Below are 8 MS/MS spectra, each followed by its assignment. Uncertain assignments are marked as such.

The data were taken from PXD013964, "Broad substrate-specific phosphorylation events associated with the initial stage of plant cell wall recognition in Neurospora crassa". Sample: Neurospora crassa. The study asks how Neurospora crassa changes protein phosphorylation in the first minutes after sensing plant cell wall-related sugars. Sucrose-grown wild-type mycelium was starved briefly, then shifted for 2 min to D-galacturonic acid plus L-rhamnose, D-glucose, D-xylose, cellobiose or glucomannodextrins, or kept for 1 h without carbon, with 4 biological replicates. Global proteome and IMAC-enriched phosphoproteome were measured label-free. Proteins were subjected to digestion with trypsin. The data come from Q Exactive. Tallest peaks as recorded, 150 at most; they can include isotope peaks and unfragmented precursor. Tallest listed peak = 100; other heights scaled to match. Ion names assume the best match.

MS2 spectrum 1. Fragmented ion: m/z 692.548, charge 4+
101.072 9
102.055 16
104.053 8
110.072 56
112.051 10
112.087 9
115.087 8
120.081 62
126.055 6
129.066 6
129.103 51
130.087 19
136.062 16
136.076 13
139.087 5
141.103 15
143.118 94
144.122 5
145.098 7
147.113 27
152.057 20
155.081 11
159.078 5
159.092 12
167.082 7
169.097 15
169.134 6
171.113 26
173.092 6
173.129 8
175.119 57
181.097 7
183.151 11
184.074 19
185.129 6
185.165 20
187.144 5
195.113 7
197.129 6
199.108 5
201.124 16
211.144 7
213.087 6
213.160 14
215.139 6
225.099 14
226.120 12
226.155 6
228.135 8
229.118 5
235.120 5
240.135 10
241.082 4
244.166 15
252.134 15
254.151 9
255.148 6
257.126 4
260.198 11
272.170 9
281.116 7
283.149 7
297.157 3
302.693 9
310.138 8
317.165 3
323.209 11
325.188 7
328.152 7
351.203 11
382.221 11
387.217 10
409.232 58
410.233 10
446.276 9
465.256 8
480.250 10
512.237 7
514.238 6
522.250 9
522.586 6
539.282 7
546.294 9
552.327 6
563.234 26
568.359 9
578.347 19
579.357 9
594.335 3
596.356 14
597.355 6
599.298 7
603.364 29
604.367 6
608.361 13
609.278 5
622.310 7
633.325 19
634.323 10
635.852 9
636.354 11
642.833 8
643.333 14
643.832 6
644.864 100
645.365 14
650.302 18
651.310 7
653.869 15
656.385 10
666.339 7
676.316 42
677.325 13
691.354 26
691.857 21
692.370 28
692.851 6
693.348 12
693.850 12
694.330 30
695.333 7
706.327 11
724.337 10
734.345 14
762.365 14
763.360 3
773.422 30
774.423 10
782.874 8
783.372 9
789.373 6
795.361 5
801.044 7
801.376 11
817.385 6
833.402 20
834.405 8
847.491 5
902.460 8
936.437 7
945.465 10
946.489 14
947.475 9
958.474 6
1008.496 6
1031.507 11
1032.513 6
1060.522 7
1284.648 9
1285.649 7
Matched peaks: {"175.12": "y_1 +R", "409.23": "y_3 +PH", "546.29": "y_4 +H", "633.33": "y_5 +S", "317.17": "y_5²⁺", "762.37": "y_6 +E", "833.40": "y_7 +A", "946.49": "y_8 +L", "1060.52": "y_9 +N", "599.30": "y_10²⁺ +H", "171.11": "b_2 +GL", "228.14": "b_3 +G", "724.34": "b_8", "522.25": "y_9-NH3²⁺", "734.35": "y_14-H3PO4²⁺", "782.87": "y_15-H3PO4²⁺", "297.16": "b_4-H2O", "706.33": "b_8-H2O", "143.12": "a_2", "101.07": "immonium Q", "102.06": "immonium E", "110.07": "immonium H", "112.09": "immonium R-NH3", "144.12": "a_2+i", "410.23": "y_3+i", "634.32": "y_5+i", "783.37": "y_15-H3PO4²⁺+i", "834.41": "y_7+i"}
First choice: GLGSSHGQTLS[Phospho]PGGS[Phospho]SHNLAESHPHR
Certainty: uncertain, 45%
Also possible: GLGSSHGQTLS[Phospho]PGGSS[Phospho]HNLAESHPHR [outside chance, 35%]; GLGSSHGQT[Phospho]LSPGGS[Phospho]SHNLAESHPHR [outside chance, 5%]; GLGSSHGQT[Phospho]LSPGGSS[Phospho]HNLAESHPHR [outside chance, 5%]
Species: Neurospora crassa

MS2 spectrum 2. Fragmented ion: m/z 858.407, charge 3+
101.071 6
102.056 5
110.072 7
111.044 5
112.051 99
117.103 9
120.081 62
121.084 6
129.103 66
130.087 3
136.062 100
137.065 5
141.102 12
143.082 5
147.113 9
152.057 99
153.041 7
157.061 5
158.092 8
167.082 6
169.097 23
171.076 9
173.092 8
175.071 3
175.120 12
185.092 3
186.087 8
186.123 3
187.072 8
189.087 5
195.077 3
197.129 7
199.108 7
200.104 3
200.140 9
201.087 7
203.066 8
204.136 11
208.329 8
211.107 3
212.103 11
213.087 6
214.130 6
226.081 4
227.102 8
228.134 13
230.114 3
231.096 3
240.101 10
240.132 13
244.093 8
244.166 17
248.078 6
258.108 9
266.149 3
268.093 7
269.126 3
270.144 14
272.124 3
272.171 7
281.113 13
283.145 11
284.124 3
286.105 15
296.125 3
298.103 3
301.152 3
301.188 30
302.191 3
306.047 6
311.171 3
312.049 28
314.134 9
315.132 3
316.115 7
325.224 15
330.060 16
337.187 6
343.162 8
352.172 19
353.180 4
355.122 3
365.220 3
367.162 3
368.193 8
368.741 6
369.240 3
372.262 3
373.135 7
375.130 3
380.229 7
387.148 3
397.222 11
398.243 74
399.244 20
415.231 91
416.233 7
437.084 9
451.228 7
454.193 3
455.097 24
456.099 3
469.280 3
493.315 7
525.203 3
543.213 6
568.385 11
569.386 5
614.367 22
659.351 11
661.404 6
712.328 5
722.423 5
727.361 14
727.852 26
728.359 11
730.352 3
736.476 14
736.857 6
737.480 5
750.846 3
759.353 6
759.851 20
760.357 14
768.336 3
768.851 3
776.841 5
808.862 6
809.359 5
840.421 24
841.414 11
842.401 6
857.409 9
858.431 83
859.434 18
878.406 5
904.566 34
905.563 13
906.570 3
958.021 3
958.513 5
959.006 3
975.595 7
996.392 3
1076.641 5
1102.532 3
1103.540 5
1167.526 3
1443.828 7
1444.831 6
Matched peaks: {"147.11": "y_1 +K", "244.17": "y_2 +P", "372.26": "y_3 +K", "568.39": "y_5 +PV", "736.48": "y_7 +PA", "368.74": "y_7²⁺", "904.57": "y_9 +PA", "975.60": "y_10 +A", "1076.64": "y_11 +T", "1443.83": "y_15", "722.42": "y_15²⁺", "958.02": "y_20²⁺", "203.07": "b_2 +DS", "129.10": "y_1-H2O", "130.09": "y_1-NH3", "286.11": "b_3-H2O", "373.14": "b_4-H2O", "175.07": "a_2", "101.07": "immonium Q", "102.06": "immonium E", "369.24": "y_7²⁺+i", "569.39": "y_5+i", "737.48": "y_7+i", "905.56": "y_9+i", "906.57": "y_9+2i", "1444.83": "y_15+i"}
First choice: DSTSST[Phospho]PESSAPAAQTAPAPAPVKPK
Certainty: uncertain, 40%
Also possible: DSTSS[Phospho]TPESSAPAAQTAPAPAPVKPK [outside chance, 10%]; DSTSSTPESS[Phospho]APAAQTAPAPAPVKPK [outside chance, 10%]; DSTS[Phospho]STPESSAPAAQTAPAPAPVKPK [outside chance, 10%]; another sequence or form [outside chance, 30%]

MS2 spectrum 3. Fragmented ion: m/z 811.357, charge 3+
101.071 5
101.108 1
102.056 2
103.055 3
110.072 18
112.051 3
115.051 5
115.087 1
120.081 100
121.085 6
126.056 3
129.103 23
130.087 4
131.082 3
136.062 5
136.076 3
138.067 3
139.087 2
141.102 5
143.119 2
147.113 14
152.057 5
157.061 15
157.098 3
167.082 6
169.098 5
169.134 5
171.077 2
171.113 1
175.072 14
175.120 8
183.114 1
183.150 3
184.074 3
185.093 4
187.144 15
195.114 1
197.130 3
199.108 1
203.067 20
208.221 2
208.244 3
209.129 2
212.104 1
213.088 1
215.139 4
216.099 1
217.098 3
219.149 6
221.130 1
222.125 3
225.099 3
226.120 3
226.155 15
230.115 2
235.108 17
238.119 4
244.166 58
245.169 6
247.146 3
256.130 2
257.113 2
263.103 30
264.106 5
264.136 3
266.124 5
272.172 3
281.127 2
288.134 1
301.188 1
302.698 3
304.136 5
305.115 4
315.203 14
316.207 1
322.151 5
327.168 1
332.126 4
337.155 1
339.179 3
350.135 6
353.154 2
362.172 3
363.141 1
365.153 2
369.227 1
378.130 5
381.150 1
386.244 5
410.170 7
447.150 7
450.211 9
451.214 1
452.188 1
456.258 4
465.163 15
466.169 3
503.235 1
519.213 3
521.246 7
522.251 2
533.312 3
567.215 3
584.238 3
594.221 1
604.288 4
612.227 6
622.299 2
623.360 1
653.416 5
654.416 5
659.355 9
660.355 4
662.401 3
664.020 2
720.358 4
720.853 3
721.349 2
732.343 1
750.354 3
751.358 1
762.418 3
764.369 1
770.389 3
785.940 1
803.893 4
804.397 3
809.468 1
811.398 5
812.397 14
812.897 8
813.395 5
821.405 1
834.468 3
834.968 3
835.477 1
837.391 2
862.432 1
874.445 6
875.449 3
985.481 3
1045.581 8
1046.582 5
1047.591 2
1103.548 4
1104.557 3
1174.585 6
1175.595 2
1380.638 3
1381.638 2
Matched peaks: {"147.11": "y_1 +K", "244.17": "y_2 +P", "315.20": "y_3 +A", "386.24": "y_4 +A", "533.31": "y_5 +F", "203.07": "b_2 +SD", "350.14": "b_3 +F", "465.16": "b_4 +D", "612.23": "b_5 +F", "129.10": "y_1-H2O", "130.09": "y_1-NH3", "226.16": "y_2-H2O", "659.36": "y_7-H3PO4", "874.45": "y_9-H3PO4", "1103.55": "y_11-H3PO4", "1174.59": "y_12-H3PO4", "720.36": "y_14-H3PO4²⁺", "332.13": "b_3-H2O", "447.15": "b_4-H2O", "594.22": "b_5-H2O", "175.07": "a_2", "584.24": "a_5", "141.10": "internal AP-CO", "157.10": "internal PS-CO", "167.08": "internal PS-H2O", "169.10": "internal AP", "169.13": "internal VP-CO", "185.09": "internal PS", "197.13": "internal VP", "212.10": "internal TQ-H2O", "216.10": "internal QS", "219.15": "internal FV-CO", "225.10": "internal SH", "230.12": "internal TQ", "235.11": "internal DF-CO", "247.15": "internal FV", "263.10": "internal DF", "266.12": "internal HQ", "322.15": "internal PSH", "362.17": "internal DFV", "378.13": "internal DFD", "410.17": "internal FDF", "450.21": "internal PSHQ", "521.25": "internal PSHQA", "622.30": "internal PSHQAT", "101.07": "immonium Q", "101.11": "immonium K", "110.07": "immonium H", "120.08": "immonium F", "121.09": "immonium F+i", "245.17": "y_2+i", "264.11": "internal DF+i", "316.21": "y_3+i", "451.21": "internal PSHQ+i", "466.17": "b_4+i", "522.25": "internal PSHQA+i", "660.36": "y_7-H3PO4+i", "720.85": "y_14-H3PO4²⁺+i", "721.35": "y_14-H3PO4²⁺+2i", "875.45": "y_9-H3PO4+i", "1104.56": "y_11-H3PO4+i", "1175.60": "y_12-H3PO4+i"}
First choice: SDFDFVPSHQATQSQGS[Phospho]FAAPK
Certainty: uncertain, 60%
Also possible: SDFDFVPSHQATQS[Phospho]QGSFAAPK [outside chance, 35%]
Species: Neurospora crassa

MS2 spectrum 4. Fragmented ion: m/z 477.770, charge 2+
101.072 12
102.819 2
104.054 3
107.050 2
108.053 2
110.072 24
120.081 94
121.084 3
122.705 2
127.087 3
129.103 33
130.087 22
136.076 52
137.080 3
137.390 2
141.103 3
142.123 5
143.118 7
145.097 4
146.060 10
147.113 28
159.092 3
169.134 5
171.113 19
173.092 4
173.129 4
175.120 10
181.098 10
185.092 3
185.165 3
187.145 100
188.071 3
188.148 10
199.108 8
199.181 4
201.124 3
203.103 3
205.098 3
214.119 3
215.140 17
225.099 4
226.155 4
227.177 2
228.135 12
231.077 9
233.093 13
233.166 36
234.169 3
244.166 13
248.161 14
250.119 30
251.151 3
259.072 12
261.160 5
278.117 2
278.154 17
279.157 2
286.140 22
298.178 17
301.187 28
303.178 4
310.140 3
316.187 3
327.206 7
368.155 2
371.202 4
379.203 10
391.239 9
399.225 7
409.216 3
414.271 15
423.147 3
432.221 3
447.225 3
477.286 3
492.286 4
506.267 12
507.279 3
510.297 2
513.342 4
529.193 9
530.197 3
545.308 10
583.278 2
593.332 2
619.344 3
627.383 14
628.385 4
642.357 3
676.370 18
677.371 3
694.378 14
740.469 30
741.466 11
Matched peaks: {"147.11": "y_1 +K", "248.16": "y_2 +T", "379.20": "y_3 +M", "492.29": "y_4 +L", "593.33": "y_5 +T", "694.38": "y_6 +T", "261.16": "b_2 +FL", "129.10": "y_1-H2O", "130.09": "y_1-NH3", "676.37": "y_6-H2O", "233.17": "a_2", "298.18": "internal LTT-H2O", "316.19": "internal LTT", "447.23": "internal TTLM", "104.05": "immonium M", "120.08": "immonium F", "121.08": "immonium F+i", "234.17": "a_2+i", "677.37": "y_6-H2O+i"}
First choice: FLTTLMTK
Certainty: secure, 99%
PTMs: none
Species: Neurospora crassa

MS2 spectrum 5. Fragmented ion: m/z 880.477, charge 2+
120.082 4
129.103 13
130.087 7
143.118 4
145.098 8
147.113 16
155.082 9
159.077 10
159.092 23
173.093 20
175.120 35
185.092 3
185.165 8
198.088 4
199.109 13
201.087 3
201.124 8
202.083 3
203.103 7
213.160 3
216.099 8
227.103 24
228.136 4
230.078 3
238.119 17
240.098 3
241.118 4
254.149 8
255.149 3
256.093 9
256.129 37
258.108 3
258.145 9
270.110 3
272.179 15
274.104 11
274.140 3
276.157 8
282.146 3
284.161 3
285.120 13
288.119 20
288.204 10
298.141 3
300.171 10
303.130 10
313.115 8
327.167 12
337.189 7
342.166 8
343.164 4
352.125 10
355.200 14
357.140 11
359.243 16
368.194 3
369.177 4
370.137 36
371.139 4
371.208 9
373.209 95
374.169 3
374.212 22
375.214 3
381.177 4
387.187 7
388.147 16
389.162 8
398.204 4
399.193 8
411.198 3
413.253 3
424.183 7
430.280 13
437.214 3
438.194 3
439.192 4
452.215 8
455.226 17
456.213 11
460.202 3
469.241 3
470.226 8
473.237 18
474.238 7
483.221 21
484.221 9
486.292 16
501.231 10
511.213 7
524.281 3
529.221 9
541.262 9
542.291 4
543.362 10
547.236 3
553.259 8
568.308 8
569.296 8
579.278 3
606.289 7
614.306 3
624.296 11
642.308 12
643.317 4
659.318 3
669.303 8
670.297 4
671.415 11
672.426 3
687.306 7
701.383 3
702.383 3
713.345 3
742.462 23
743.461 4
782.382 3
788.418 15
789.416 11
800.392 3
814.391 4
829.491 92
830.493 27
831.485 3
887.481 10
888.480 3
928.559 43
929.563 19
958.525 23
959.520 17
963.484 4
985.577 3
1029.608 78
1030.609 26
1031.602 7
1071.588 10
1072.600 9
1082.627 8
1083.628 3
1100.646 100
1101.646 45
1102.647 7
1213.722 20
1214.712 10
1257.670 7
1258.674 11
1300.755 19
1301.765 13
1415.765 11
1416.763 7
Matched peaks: {"175.12": "y_1 +R", "288.20": "y_2 +I", "359.24": "y_3 +A", "430.28": "y_4 +A", "543.36": "y_5 +L", "671.42": "y_6 +Q", "742.46": "y_7 +A", "829.49": "y_8 +S", "928.56": "y_9 +V", "1029.61": "y_10 +T", "1100.65": "y_11 +A", "1213.72": "y_12 +L", "1300.76": "y_13 +S", "1415.77": "y_14 +D", "173.09": "b_2 +AT", "274.14": "b_3 +T", "460.20": "b_5 +AD", "547.24": "b_6 +S", "413.25": "y_4-NH3", "1082.63": "y_11-H2O", "155.08": "b_2-H2O", "256.13": "b_3-H2O", "327.17": "b_4-H2O", "529.22": "b_6-H2O", "642.31": "b_7-H2O", "713.35": "b_8-H2O", "814.39": "b_9-H2O", "145.10": "a_2", "159.08": "internal SA", "185.09": "internal TT-H2O", "201.12": "internal SL", "203.10": "internal TT", "256.09": "internal ADS-H2O", "258.15": "internal VSA", "270.11": "internal TAD-H2O", "274.10": "internal ADS", "288.12": "internal TAD", "373.21": "internal SLAT", "387.19": "internal ADSL", "374.21": "internal SLAT+i", "375.21": "internal SLAT+2i", "643.32": "b_7-H2O+i", "743.46": "y_7+i", "830.49": "y_8+i", "929.56": "y_9+i", "1030.61": "y_10+i", "1083.63": "y_11-H2O+i", "1101.65": "y_11+i", "1102.65": "y_11+2i", "1301.77": "y_13+i", "1416.76": "y_14+i"}
First choice: ATTADSLATVSAQLAAIR
Certainty: secure, 99%
PTMs: none
Species: Neurospora crassa

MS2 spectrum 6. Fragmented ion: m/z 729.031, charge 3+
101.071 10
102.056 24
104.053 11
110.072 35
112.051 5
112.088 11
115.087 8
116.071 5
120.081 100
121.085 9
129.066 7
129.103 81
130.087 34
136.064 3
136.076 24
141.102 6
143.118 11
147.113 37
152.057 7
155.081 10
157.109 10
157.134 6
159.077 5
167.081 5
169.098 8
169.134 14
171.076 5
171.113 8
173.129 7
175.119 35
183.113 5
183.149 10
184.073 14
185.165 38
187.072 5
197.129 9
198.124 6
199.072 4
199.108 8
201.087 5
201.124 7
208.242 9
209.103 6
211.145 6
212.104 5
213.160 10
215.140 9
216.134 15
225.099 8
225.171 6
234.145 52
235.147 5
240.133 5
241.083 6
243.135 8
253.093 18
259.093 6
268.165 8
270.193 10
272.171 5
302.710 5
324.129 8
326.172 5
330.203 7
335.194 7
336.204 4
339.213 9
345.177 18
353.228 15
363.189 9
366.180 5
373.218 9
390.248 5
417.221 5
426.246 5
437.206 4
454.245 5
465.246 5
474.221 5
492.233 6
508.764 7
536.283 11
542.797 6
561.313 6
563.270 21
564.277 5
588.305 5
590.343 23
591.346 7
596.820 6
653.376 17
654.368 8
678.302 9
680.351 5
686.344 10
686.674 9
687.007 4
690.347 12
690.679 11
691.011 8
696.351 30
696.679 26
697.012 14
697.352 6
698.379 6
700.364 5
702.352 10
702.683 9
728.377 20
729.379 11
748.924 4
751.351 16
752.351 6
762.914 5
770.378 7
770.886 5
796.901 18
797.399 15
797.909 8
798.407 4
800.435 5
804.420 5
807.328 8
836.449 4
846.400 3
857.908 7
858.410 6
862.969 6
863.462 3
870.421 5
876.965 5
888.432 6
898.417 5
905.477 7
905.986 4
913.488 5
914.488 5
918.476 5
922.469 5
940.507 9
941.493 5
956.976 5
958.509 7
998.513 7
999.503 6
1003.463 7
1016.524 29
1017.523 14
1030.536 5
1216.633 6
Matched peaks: {"147.11": "y_1 +K", "234.15": "y_2 +S", "335.19": "y_3 +T", "1016.52": "y_9", "508.76": "y_9²⁺", "1216.63": "y_11 +SL", "270.19": "b_2 +RL", "751.35": "b_6", "898.42": "b_7 +F", "129.10": "y_1-H2O", "130.09": "y_1-NH3", "216.13": "y_2-H2O", "998.51": "y_9-H2O", "999.50": "y_9-NH3", "339.21": "b_3-H3PO4", "426.25": "b_4-H3PO4", "653.38": "b_6-H3PO4", "800.44": "b_7-H3PO4", "958.51": "b_9-H3PO4", "762.91": "b_14-H3PO4²⁺", "876.97": "b_16-H3PO4²⁺", "870.42": "a_7", "454.25": "internal PARE", "102.06": "immonium E", "104.05": "immonium M", "112.09": "immonium R-NH3", "120.08": "immonium F", "121.09": "immonium F+i", "235.15": "y_2+i", "752.35": "b_6+i", "1017.52": "y_9+i"}
First choice: RLS[Phospho]SLNFASLPAREPMTSK
Certainty: uncertain, 60%
Also possible: RLSS[Phospho]LNFASLPAREPMTSK [outside chance, 35%]
Species: Neurospora crassa

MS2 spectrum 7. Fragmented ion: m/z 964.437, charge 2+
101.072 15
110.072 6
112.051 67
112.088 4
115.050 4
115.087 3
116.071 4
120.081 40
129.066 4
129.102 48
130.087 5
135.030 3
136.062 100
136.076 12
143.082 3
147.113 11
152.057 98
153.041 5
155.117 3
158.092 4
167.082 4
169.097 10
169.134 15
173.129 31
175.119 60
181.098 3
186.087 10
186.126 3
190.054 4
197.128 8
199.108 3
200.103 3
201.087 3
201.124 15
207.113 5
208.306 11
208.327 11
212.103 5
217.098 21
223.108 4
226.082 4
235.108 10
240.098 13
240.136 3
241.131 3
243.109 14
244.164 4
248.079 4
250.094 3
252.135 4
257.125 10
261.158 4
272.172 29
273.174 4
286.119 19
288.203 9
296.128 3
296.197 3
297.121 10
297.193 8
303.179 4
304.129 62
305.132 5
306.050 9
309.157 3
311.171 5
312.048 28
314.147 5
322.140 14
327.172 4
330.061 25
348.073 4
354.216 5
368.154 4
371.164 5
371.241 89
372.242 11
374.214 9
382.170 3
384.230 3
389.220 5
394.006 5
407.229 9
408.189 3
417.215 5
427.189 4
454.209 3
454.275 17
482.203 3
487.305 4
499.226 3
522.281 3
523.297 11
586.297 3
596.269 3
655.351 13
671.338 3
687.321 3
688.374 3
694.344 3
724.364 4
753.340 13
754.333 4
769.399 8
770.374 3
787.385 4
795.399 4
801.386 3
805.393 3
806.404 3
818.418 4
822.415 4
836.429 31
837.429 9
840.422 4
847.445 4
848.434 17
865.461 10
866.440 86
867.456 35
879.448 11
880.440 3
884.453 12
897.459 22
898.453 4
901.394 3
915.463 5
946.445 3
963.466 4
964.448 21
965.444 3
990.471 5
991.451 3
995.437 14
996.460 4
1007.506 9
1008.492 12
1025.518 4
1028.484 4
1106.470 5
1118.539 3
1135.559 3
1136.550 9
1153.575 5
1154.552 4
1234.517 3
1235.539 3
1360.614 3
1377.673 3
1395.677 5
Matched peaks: {"175.12": "y_1 +R", "371.24": "y_3 +PV", "753.34": "y_7", "995.44": "y_10 +GAN", "235.11": "b_2 +FS", "322.14": "b_3 +S", "805.39": "b_8", "990.47": "b_10 +QG", "158.09": "y_1-NH3", "354.22": "y_3-NH3", "454.28": "y_4-H3PO4", "655.35": "y_7-H3PO4", "769.40": "y_8-H3PO4", "897.46": "y_10-H3PO4", "1025.52": "y_11-H3PO4", "1106.47": "y_11-NH3", "1153.58": "y_12-H3PO4", "1234.52": "y_12-NH3", "1395.68": "y_15-H3PO4", "217.10": "b_2-H2O", "304.13": "b_3-H2O", "417.22": "b_4-H2O", "787.39": "b_8-H2O", "207.11": "a_2", "243.11": "internal GGQ", "257.13": "internal QGA", "314.15": "internal GQQ", "101.07": "immonium Q", "112.09": "immonium R-NH3", "120.08": "immonium F", "305.13": "b_3-H2O+i", "372.24": "y_3+i"}
First choice: FSSIGGQQQGANGGST[Phospho]PVR
Certainty: probable, 90%
Also possible: FSSIGGQQQGANGGS[Phospho]TPVR [outside chance, 5%]
PTMs: phosphorylation on T16
Species: Neurospora crassa

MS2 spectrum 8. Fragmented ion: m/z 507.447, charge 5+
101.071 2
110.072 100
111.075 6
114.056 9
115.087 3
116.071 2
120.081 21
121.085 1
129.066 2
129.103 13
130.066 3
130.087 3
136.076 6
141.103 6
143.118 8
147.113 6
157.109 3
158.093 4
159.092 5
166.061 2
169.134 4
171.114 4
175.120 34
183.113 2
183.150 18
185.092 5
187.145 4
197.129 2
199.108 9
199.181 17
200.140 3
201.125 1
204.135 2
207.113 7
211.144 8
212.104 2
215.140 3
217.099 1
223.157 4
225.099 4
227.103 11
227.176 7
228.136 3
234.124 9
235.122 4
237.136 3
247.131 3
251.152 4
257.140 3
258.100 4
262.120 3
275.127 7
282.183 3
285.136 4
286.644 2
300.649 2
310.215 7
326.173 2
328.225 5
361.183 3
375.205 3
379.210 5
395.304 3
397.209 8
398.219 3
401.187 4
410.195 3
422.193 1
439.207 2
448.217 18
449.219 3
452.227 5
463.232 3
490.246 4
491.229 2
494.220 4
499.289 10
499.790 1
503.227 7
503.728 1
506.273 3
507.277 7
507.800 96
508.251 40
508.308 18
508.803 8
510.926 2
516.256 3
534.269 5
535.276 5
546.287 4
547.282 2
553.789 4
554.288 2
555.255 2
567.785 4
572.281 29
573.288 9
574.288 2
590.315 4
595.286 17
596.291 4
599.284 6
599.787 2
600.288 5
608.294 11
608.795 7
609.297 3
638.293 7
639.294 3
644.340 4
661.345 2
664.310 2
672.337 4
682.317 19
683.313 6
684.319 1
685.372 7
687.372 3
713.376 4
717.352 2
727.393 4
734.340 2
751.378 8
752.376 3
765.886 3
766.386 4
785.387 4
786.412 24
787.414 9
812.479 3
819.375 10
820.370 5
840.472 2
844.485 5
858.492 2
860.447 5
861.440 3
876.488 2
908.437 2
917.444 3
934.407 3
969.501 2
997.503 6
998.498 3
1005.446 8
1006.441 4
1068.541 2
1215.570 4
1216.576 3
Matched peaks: {"175.12": "y_1 +R", "361.18": "y_3 +AD", "448.22": "y_4 +S", "595.29": "y_5 +F", "682.32": "y_6 +S", "819.38": "y_7 +H", "410.20": "y_7²⁺", "934.41": "y_8 +D", "1005.45": "y_9 +A", "503.23": "y_9²⁺", "1215.57": "y_11 +PI", "608.29": "y_11²⁺", "751.38": "y_19³⁺", "114.06": "b_1 +[Acetyl]-A", "185.09": "b_2 +A", "572.28": "b_15³⁺", "157.11": "y_1-H2O", "158.09": "y_1-NH3", "664.31": "y_6-H2O", "401.19": "y_7-H2O²⁺", "494.22": "y_9-H2O²⁺", "599.28": "y_11-H2O²⁺", "917.44": "b_16-H2O²⁺", "183.15": "internal PI-CO", "199.11": "internal PE-CO", "211.14": "internal PI", "223.16": "internal HL-CO", "225.10": "internal HS", "227.10": "internal PE", "235.12": "internal HP", "237.14": "internal VH", "247.13": "internal HH-CO", "251.15": "internal HL", "257.14": "internal FH-CO", "275.13": "internal HH", "282.18": "internal PIA", "285.14": "internal FH", "326.17": "internal PEV", "397.21": "internal APEV", "398.22": "internal HLF", "422.19": "internal FHH", "463.23": "internal PEVH", "534.27": "internal PIADH", "535.28": "internal HHLF", "600.29": "internal PEVHH", "713.38": "internal PEVHHL", "110.07": "immonium H", "120.08": "immonium F", "111.08": "immonium H+i", "121.09": "immonium F+i", "449.22": "y_4+i", "503.73": "y_9²⁺+i", "596.29": "y_5+i", "599.79": "y_11-H2O²⁺+i", "608.80": "y_11²⁺+i", "609.30": "y_11²⁺+2i", "1006.44": "y_9+i", "1216.58": "y_11+i"}
First choice: [Acetyl]-AAPEVHHLFHHPIADHSFSADR
Certainty: secure, 99%
PTMs: acetylation on the N-terminus
Species: Neurospora crassa